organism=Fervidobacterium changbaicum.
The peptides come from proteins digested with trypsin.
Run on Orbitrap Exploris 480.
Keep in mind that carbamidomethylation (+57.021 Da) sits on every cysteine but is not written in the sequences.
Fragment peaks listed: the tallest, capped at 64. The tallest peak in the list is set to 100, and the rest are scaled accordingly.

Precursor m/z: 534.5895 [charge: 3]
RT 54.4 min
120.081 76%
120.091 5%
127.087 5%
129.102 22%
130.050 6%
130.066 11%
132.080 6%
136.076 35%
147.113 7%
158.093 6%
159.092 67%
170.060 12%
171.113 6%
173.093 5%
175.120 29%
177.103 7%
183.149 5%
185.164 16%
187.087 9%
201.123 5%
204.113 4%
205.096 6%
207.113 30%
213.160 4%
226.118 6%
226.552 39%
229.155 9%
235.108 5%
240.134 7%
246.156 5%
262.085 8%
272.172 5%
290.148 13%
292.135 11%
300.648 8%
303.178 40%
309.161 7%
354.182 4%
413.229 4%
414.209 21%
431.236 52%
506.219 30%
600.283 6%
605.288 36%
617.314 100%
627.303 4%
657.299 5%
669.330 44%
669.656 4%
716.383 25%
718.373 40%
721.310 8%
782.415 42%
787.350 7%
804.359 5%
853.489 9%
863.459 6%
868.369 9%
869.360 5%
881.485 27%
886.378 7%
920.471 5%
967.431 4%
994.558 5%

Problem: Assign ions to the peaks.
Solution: 175.120 y1 +R, 246.156 y2 +A, 303.178 y3 +G, 431.236 y4 +Q, 617.314 y5 +W, 309.161 y5++, 716.383 y6 +V, 863.459 y7 +F, 920.471 y8 +G, 886.378 b7, 158.093 y1-NH3, 413.229 y4-H2O, 414.209 y4-NH3, 600.283 y5-NH3, 300.648 y5-NH3++, 240.134 b2-H2O, 354.182 b3-H2O, 868.369 b7-H2O, 967.431 b8-H2O, 177.103 internal GF-CO, 205.096 internal GF, 262.085 internal NM[+15.9949], 120.081 imm(F), 136.076 imm(Y), 159.092 imm(W)

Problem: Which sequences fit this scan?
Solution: EKNM[+15.9949]YGFVWQGAR
Match confidence: near certain

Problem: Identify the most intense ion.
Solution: m/z: 617.314 | Ion: y5 | Description: the last 5 residues (WQGAR), charge 1+

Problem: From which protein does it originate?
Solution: ABC transporter substrate-binding protein (CBS1_00235, A0ABX5QVM0), residues 173 to 185.

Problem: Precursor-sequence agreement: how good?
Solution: Calculated m/z: 534.5892; error: +0.6 ppm.